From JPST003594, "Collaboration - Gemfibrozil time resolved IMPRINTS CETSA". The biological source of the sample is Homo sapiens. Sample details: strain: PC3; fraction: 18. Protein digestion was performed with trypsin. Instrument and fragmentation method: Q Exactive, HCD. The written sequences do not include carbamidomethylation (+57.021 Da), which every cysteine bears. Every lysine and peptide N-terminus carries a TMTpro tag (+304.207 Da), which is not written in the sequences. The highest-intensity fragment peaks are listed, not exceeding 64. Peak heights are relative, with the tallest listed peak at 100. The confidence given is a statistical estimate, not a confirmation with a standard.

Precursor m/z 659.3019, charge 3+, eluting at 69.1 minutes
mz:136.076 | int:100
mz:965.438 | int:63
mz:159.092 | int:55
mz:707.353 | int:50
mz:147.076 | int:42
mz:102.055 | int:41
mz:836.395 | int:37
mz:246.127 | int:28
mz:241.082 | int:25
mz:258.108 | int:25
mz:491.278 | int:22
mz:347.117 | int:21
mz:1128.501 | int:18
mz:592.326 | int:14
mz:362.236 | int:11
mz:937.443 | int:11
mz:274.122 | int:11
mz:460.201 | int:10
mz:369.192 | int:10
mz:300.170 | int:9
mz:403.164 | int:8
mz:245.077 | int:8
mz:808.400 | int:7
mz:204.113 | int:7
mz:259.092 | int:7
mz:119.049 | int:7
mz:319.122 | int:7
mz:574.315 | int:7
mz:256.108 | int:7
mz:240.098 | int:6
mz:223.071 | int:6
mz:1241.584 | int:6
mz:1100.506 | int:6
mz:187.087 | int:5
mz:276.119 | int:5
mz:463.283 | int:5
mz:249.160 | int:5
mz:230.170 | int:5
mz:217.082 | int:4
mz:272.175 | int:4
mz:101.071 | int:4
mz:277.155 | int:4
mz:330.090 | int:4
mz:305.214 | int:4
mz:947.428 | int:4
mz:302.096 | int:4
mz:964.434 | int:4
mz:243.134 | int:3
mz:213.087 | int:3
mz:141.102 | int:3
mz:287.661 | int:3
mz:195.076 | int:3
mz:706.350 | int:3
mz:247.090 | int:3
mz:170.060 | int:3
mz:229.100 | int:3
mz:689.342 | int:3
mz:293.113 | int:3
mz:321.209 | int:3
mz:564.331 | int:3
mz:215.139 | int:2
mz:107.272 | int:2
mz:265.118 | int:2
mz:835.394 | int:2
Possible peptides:
#1 GETDEEYLWCIEQ (99%)
Modified residues: only the fixed ones
Chemical formula: C80[13C]7H127N17[15N]2O31S
Protein: Adenosylhomocysteinase (AHCY, P23526)
Residues: 104-116
Taxon: Homo sapiens
Observed mass: 1974.884 Da
Peptide ends: one end was not made by the enzyme
Order not shown by the fragments: W9-I11
Interpreted peaks:
immonium Q 101.07
immonium E 102.06
immonium Y 136.08
y1+ 147.08
immonium W 159.09
internal-IE-CO 215.14
internal-TD 217.08
internal-IE 243.13
internal-DE 245.08
internal-CI-CO 246.13
internal-YL-CO 249.16
y2-H2O+ 258.11
y2-NH3+ 259.09
internal-EY-CO 265.12
internal-LW-CO 272.18
internal-CI 274.12
y2+ 276.12
internal-YL 277.16
internal-EY 293.11
internal-LW 300.17
cleaved tag 305.21
internal-WC-CO 319.12
internal-WC 347.12
b1+ 362.24
internal-CIE 403.16
internal-LWC 460.20
a2+ 463.28
b2+ 491.28
a3+ 564.33
b3-H2O+ 574.32
b3+ 592.33
b4-H2O+ 689.34
b4+ 707.35
a5+ 808.40
b5+ 836.40
a6+ 937.44
b6-H2O+ 947.43
b6+ 965.44
a7+ 1100.51
b7+ 1128.50
b8+ 1241.58